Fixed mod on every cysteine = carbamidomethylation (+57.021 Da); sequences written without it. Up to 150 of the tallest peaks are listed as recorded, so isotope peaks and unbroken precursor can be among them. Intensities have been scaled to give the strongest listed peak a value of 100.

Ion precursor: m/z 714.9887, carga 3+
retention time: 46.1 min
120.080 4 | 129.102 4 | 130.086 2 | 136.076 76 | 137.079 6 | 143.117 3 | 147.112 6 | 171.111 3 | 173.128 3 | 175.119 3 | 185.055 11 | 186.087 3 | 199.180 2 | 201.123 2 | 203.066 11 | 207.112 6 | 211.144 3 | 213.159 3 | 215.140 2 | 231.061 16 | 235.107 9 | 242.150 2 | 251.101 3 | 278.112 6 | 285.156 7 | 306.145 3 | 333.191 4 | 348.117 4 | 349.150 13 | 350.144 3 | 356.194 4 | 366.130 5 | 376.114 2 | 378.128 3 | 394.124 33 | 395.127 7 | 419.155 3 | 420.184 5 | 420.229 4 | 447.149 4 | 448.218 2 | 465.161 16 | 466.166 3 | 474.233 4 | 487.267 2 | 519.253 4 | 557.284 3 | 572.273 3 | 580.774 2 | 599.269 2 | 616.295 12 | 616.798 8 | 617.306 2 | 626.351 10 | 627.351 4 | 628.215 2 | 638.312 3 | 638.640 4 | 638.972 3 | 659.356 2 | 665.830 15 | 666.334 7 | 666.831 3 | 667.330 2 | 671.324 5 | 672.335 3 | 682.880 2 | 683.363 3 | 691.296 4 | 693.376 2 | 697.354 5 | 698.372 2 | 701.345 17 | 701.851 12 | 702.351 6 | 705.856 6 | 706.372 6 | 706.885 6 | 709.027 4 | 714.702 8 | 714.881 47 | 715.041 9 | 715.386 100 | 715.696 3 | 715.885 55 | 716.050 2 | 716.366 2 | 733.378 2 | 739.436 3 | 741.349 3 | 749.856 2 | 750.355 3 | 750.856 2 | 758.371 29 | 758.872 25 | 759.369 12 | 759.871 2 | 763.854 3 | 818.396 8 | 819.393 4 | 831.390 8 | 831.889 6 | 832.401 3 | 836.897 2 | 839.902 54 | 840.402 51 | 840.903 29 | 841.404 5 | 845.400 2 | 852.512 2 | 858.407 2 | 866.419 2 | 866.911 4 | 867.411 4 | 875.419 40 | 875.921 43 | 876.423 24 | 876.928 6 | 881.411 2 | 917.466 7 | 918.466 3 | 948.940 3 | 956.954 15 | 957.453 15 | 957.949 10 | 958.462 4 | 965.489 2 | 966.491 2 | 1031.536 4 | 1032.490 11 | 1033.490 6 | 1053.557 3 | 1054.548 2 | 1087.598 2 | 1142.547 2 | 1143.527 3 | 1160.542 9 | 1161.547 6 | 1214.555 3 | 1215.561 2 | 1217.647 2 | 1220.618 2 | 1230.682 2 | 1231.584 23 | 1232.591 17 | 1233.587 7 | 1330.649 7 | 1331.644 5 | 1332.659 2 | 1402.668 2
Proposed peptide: DDYAYNAVAQDVFNHSWK (confident, 99%)
Modifications: none
Molecular formula: C97H131N25O31
Calculated monoisotopic mass: 2141.9443 Da
Mass error: -0.0 ppm
Intensity explained: 68%
Bonds covered: 16 of 17
Observed mass: 2141.944 Da
Order not fixed by the main ion series: none
Fragment annotation: 120.08: imm F | 129.10: y1-H2O+ | 130.09: y1-NH3+ | 136.08: imm Y | 137.08: imm Y isotope | 143.12: int. AV-CO | 147.11: y1+ | 171.11: int. AV | 186.09: int. NA | 203.07: a2+ | 207.11: int. YA-CO | 231.06: b2+ | 235.11: int. YA | 242.15: int. AVA | 278.11: int. YN | 285.16: int. NAV | 333.19: y2+ | 349.15: int. AYN | 356.19: int. NAVA | 366.13: a3+ | 376.11: b3-H2O+ | 394.12: b3+ | 395.13: b3+ isotope | 420.18: int. AYNA | 420.23: y3+ | 447.15: b4-H2O+ | 448.22: int. YNAV | 465.16: b4+ | 466.17: b4+ isotope | 557.28: y4+ | 580.77: y9++ | 616.30: y10++ | 616.80: y10++ isotope | 617.31: y10++ 2nd isotope | 665.83: y11++ | 666.33: y11++ isotope | 666.83: y11++ 2nd isotope | 667.33: y11++ 3rd isotope | 671.32: y5+ | 701.35: y12++ | 701.85: y12++ isotope | 702.35: y12++ 2nd isotope | 749.86: y13-NH3++ | 750.36: y13-NH3++ isotope | 750.86: y13-NH3++ 2nd isotope | 758.37: y13++ | 758.87: y13++ isotope | 759.37: y13++ 2nd isotope | 759.87: y13++ 3rd isotope | 818.40: y6+ | 819.39: y6+ isotope | 831.39: y14-NH3++ | 831.89: y14-NH3++ isotope | 839.90: y14++ | 840.40: y14++ isotope | 840.90: y14++ 2nd isotope | 841.40: y14++ 3rd isotope | 866.42: y15-H2O++ | 866.91: y15-NH3++ | 867.41: y15-NH3++ isotope | 875.42: y15++ | 875.92: y15++ isotope | 876.42: y15++ 2nd isotope | 876.93: y15++ 3rd isotope | 917.47: y7+ | 918.47: y7+ isotope | 956.95: y16++ | 957.45: y16++ isotope | 957.95: y16++ 2nd isotope | 1032.49: y8+ | 1033.49: y8+ isotope | 1142.55: y9-H2O+ | 1143.53: y9-NH3+ | 1160.54: y9+ | 1161.55: y9+ isotope | 1214.56: y10-NH3+ | 1215.56: y10-NH3+ isotope | 1231.58: y10+ | 1232.59: y10+ isotope | 1233.59: y10+ 2nd isotope | 1330.65: y11+ | 1331.64: y11+ isotope

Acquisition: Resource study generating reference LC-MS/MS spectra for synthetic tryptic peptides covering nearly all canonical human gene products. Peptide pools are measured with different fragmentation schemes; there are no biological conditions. Sample details: run type: standard. The experiment used HCD for fragmentation. The sample consists of synthetic peptides.